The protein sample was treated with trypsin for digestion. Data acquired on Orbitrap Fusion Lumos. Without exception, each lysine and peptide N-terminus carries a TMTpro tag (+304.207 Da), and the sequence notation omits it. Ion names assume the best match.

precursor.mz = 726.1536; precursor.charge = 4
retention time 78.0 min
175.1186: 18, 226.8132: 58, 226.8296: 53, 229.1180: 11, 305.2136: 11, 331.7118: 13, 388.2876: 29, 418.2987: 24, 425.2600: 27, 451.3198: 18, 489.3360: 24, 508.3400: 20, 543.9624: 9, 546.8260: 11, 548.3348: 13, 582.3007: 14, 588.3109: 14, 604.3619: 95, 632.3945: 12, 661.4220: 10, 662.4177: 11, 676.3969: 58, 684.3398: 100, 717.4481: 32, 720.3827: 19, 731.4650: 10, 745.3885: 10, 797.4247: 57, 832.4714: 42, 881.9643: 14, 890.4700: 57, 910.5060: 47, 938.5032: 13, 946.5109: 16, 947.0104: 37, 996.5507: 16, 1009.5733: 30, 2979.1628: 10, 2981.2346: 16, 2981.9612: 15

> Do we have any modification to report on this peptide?
No, nothing to report.

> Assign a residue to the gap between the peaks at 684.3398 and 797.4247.
The distance between the peaks is 113.0849, which fits the residue mass of leucine or isoleucine (L/I), 113.0841.

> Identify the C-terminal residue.
It is arginine (R).

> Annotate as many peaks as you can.
ion	m/z
y1 +R	175.12
y3 +LH	425.26
y6 +GSD	684.34
y7 +L	797.42
y8 +L	910.51
y9 +V	1009.57
b1 +I	418.30
b2 +A	489.34
b3 +D	604.36
b4 +L	717.45
b5 +D	832.47
b6 +N	946.51
b11 2+	890.47
b12 2+ +I	947.01
b13 2+ +V	996.55
b11-NH3 2+	881.96
b12-NH3 2+	938.50
internal DL	229.12
internal DK	548.33
internal KDI	661.42
internal GDKD	720.38
whole tag	305.21

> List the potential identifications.
IADLDNNGDKDIVLLGSDLHR
Estimated probability: 0.99
Next best: none